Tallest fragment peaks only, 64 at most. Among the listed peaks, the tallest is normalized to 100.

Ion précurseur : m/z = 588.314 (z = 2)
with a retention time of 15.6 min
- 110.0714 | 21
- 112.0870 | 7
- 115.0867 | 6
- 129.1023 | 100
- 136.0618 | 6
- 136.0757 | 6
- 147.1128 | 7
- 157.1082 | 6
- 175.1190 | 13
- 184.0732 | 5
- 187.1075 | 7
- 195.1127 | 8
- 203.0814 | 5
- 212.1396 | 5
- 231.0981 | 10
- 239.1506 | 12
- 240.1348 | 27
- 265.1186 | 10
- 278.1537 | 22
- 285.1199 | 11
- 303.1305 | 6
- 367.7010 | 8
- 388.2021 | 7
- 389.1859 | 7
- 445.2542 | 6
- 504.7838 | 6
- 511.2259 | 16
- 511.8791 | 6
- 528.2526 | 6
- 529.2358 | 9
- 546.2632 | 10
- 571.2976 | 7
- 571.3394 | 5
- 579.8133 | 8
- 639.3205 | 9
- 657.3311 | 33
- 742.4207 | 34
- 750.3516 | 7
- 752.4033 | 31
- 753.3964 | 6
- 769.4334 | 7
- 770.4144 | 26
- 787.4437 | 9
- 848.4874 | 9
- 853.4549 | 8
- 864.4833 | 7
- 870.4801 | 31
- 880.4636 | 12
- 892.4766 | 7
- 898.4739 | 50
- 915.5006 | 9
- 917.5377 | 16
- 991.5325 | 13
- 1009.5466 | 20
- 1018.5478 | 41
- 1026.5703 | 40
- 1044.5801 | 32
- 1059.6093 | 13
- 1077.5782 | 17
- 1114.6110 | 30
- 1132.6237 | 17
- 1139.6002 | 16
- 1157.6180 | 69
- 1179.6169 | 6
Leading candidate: EENRKLQKM, 99%
Explained intensity: 39%
Bonds covered: 6 of 8
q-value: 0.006
Species: Homo sapiens
Measured neutral mass: 1174.613 Da
Fragment matches:
- 110.0714 | 21 "?"
- 112.0870 | 7 "R-NH3 immonium"
- 115.0867 | 6 "?"
- 129.1023 | 100 "?"
- 136.0618 | 6 "?"
- 136.0757 | 6 "?"
- 147.1128 | 7 "?"
- 157.1082 | 6 "?"
- 175.1190 | 13 "?"
- 184.0732 | 5 "?"
- 187.1075 | 7 "?"
- 195.1127 | 8 "?"
- 203.0814 | 5 "?"
- 212.1396 | 5 "?"
- 231.0981 | 10 "a2"
- 239.1506 | 12 "?"
- 240.1348 | 27 "?"
- 265.1186 | 10 "b4²⁺"
- 278.1537 | 22 "y2"
- 285.1199 | 11 "?"
- 303.1305 | 6 "?"
- 367.7010 | 8 "?"
- 388.2021 | 7 "y3-H2O"
- 389.1859 | 7 "y3-NH3"
- 445.2542 | 6 "?"
- 504.7838 | 6 "b8-H2O²⁺"
- 511.2259 | 16 "b4-H2O"
- 511.8791 | 6 "?"
- 528.2526 | 6 "?"
- 529.2358 | 9 "b4"
- 546.2632 | 10 "?"
- 571.2976 | 7 "?"
- 571.3394 | 5 "?"
- 579.8133 | 8 "?"
- 639.3205 | 9 "b5-H2O"
- 657.3311 | 33 "b5"
- 742.4207 | 34 "a6"
- 750.3516 | 7 "?"
- 752.4033 | 31 "b6-H2O"
- 753.3964 | 6 "?"
- 769.4334 | 7 "?"
- 770.4144 | 26 "b6"
- 787.4437 | 9 "?"
- 848.4874 | 9 "?"
- 853.4549 | 8 "?"
- 864.4833 | 7 "?"
- 870.4801 | 31 "a7"
- 880.4636 | 12 "b7-H2O"
- 892.4766 | 7 "?"
- 898.4739 | 50 "b7"
- 915.5006 | 9 "?"
- 917.5377 | 16 "y7"
- 991.5325 | 13 "?"
- 1009.5466 | 20 "b8-NH3"
- 1018.5478 | 41 "?"
- 1026.5703 | 40 "b8"
- 1044.5801 | 32 "?"
- 1059.6093 | 13 "?"
- 1077.5782 | 17 "?"
- 1114.6110 | 30 "?"
- 1132.6237 | 17 "?"
- 1139.6002 | 16 "?"
- 1157.6180 | 69 "?"
- 1179.6169 | 6 "?"

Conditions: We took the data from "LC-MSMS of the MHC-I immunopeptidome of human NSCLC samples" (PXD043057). Species sampled: Homo sapiens. The sample: material: lung tumor tissue; clinical group: non-small cell lung carcinoma; extract: MHC class I immunoprecipitation (W6/32), eluted peptides. The experiment did not involve protease digestion of the sample. Measurements were performed with orbitrap as the instrument.